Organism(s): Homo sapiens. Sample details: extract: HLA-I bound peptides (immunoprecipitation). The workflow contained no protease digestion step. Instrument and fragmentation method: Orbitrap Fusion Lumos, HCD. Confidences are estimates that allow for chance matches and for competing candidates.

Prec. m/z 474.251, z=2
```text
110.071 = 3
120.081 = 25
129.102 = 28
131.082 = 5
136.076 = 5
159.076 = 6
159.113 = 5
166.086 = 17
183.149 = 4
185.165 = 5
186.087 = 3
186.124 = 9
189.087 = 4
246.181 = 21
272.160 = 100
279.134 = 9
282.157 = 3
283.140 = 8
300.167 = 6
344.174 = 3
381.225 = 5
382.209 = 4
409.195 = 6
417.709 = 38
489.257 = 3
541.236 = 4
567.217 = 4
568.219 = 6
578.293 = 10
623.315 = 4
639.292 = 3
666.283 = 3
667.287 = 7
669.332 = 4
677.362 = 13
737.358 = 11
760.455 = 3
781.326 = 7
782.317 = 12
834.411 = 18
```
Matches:
1) LPNNNTKF, probability 0.98
PTMs: none
Intensity explained: 30%
Bond coverage: 4 of 7
From protein: Carbamoyl-phosphate synthase [ammonia], mitochondrial (CPS1, P31327)
Position in protein: 1438-1445
Matched peaks:
166.086 y(1)
623.315 y(5)
737.358 y(6)
834.411 y(7)
417.709 y(7)^2
409.195 y(7)-17^2
183.149 a(2)
541.236 internal PNNNT
669.332 internal PNNNTK
120.081 imm. F